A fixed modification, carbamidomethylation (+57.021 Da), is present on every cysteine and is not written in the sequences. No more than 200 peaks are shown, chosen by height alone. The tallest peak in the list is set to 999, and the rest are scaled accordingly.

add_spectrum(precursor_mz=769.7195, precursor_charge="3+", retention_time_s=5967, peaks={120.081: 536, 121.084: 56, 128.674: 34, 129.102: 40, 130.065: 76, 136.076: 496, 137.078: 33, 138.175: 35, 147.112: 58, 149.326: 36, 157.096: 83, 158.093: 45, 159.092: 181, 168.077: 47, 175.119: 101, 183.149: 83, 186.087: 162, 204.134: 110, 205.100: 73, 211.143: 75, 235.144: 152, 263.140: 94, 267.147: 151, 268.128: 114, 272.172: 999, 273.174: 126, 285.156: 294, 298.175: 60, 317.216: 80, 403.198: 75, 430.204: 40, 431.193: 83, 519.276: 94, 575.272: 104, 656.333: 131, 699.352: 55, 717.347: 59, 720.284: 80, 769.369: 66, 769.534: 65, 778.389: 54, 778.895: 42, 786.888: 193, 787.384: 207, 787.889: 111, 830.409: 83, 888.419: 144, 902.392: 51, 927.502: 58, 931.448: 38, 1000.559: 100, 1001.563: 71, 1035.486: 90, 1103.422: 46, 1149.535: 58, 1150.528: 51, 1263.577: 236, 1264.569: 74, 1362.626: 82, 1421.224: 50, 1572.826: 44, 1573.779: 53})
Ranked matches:
1. QGVYVTSPLVNNFTMHSDLGK: 99%
Formula: C102H159N27O32S | Calculated monoisotopic mass: 2306.1365 Da | Mass error: +0.1 ppm | Intensity explained: 64% | Source protein: Vacuolar protein sorting-associated protein 37A (VPS37A, Q8NEZ2) | Protein positions: 94-114 | Observed mass: 2306.137 Da | Order not fixed by the main ion series: Q1-G2, Y4-T6, P8-L9, S17-D18
Assignments: 120.081 (imm. F) | 121.084 (imm. F iso1) | 129.102 (y1-H2O) | 136.076 (imm. Y) | 137.078 (imm. Y iso1) | 147.112 (y1) | 157.096 (internal GV) | 158.093 (a2) | 168.077 (b2-H2O) | 183.149 (internal PL-CO) | 186.087 (b2) | 204.134 (y2) | 211.143 (internal PL) | 235.144 (internal VY-CO) | 263.140 (internal VY) | 267.147 (b3-H2O) | 268.128 (b3-NH3) | 285.156 (b3) | 298.175 (internal SPL) | 317.216 (y3) | 430.204 (b4-H2O) | 431.193 (b4-NH3) | 519.276 (y5) | 575.272 (y10^2+) | 656.333 (y6) | 717.347 (b7-H2O) | 778.389 (y14-NH3^2+) | 778.895 (y14-NH3^2+ iso1) | 786.888 (y14^2+) | 787.384 (y7) | 830.409 (y15^2+) | 888.419 (y8) | 927.502 (b9-H2O) | 1035.486 (y9) | 1149.535 (y10) | 1263.577 (y11) | 1264.569 (y11 iso1) | 1362.626 (y12)

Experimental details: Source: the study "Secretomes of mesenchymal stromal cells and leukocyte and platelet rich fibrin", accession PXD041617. Organism(s): Homo sapiens. Conditions of this sample: material: L-PRF conditioned medium; extract: conditioned medium, 3 kDa ultrafiltration. The protein sample was treated with trypsin for digestion. How were the spectra acquired? On LTQ Orbitrap Elite, using HCD.